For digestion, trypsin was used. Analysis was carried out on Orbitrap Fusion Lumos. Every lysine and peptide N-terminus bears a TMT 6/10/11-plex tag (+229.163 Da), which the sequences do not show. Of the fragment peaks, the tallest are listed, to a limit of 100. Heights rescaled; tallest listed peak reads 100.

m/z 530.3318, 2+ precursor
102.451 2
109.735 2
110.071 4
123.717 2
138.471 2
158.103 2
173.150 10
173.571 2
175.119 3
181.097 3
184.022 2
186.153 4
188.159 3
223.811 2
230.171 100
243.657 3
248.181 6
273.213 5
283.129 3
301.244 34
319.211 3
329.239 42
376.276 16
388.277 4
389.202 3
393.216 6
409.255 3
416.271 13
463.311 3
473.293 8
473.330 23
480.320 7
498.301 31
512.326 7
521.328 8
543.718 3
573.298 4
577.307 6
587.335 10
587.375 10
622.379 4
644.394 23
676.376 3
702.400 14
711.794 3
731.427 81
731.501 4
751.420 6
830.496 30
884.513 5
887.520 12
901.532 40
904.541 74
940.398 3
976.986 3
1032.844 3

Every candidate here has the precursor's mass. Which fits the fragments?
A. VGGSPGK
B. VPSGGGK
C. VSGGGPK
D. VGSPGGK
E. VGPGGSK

Candidate C: VSGGGPK. Matched fragment ions of the b and y series: 3 for A, 3 for B, 9 for C, 5 for D and 4 for E.

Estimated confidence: confident, 98%
Peak identities:
m/z 376.276: y1
m/z 473.330: y2
m/z 587.375: y4
m/z 644.394: y5
m/z 731.427: y6
m/z 329.239: b1
m/z 416.271: b2
m/z 473.293: b3
m/z 587.335: b5
m/z 301.244: a1
m/z 388.277: a2
m/z 521.328: precursor-H2O++
m/z 230.171: tag ion